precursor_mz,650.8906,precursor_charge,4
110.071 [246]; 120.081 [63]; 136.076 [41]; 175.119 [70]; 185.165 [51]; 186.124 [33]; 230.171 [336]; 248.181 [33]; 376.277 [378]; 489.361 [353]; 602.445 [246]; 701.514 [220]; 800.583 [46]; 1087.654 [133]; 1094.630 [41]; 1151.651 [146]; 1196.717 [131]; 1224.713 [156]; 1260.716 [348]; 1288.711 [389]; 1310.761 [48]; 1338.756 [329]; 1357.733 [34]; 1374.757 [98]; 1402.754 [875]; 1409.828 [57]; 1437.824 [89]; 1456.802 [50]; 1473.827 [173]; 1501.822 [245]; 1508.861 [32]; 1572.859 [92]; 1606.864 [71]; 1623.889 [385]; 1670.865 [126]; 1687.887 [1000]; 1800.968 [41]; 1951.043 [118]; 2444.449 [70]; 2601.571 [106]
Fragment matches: 110.071 (Imm-H) | 230.171 (tag ion) | 376.277 (y1) | 489.361 (y2) | 602.445 (y3) | 701.514 (y4) | 800.583 (y5) | 1087.654 (b7-CH4SO) | 1094.630 (b6) | 1151.651 (b7) | 1224.713 (b8-CH4SO) | 1260.716 (a8) | 1288.711 (b8) | 1338.756 (b9-CH4SO) | 1374.757 (a9) | 1402.754 (b9) | 1437.824 (b10-CH4SO) | 1473.827 (a10) | 1501.822 (b10) | 1508.861 (b11-CH4SO) | 1572.859 (b11) | 1623.889 (b12-CH4SO) | 1670.865 (b12-NH3) | 1687.887 (b12) | 1800.968 (b13)
Leading candidate: (+229.16)-K(+229.16)GTM(+15.99)TTGHNVADLVVILK(+229.16) (0.99)
Molecular formula: C107[13C]12H205N26[15N]3O32S
Precursor mass error: -0.3 ppm
Intensity explained: 87%
Bond coverage: 12 of 17
From protein: Interleukin enhancer-binding factor 2 (ILF2, Q12905)
Protein's organism: Homo sapiens

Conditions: Taxonomy: Homo sapiens. Sample conditions: strain: iPSC line with NKX2-1 GFP and SFTPC tdTomato reporters; material: iPSC-derived alveolar epithelial type 2 cells; genotype: doxycycline-inducible KRAS G12D in AAVS1; extract: whole proteome; tmt mix: doxycycline vs vehicle. For digestion, trypsin was used. Spectra were acquired on Q Exactive HF-X. Multiply charged fragments may be listed at their singly charged m/z, since the data were charge-deconvoluted.